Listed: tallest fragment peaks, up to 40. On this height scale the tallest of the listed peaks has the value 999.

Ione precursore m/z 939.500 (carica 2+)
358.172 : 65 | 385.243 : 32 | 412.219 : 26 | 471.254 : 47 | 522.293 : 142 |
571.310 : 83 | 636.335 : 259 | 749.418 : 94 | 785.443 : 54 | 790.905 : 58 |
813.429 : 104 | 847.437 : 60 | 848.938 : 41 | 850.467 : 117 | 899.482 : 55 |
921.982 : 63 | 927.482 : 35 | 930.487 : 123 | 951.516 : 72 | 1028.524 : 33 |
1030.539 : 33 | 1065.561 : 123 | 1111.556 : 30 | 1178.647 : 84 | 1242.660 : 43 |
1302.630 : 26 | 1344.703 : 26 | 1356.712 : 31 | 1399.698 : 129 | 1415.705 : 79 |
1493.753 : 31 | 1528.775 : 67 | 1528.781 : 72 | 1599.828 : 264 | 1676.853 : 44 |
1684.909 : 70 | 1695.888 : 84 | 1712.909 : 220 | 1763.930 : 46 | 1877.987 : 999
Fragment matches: 522.293 -> y4, 636.335 -> y5, 749.418 -> y6, 850.467 -> y7, 951.516 -> y8, 1065.561 -> y9, 1178.647 -> y10, 1493.753 -> y13, 790.905 -> y14++, 847.437 -> y15++, 385.243 -> b4, 571.310 -> b6, 813.429 -> b8, 927.482 -> b9, 1028.524 -> b10, 1242.660 -> b12, 1356.712 -> b13, 1599.828 -> b15, 1712.909 -> b16, 1676.853 -> y15-NH3, 1111.556 -> b11-H2O, 1695.888 -> b16-NH3, 785.443 -> a8, 899.482 -> a9, 1684.909 -> a16, 930.487 -> precursor-H2O++, 1877.987 -> precursor, 358.172 -> internal NKD, 471.254 -> internal INKD
Call: LALSGEELNTTINKDLF
Posterior probability: 99%
Mods: none; Elemental formula: C83H136N20O29; Share of listed intensity explained: 85%; Bonds covered: 13 of 16; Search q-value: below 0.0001; Stretches of unproven order: L1-A2, G5-E6, K14-D15

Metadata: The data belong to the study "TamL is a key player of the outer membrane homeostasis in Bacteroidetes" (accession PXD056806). The analysed material came from Flavobacterium johnsoniae. Experimental condition: medium: CYE medium. Proteolysis was carried out with trypsin. Spectrometer: timsTOF Pro.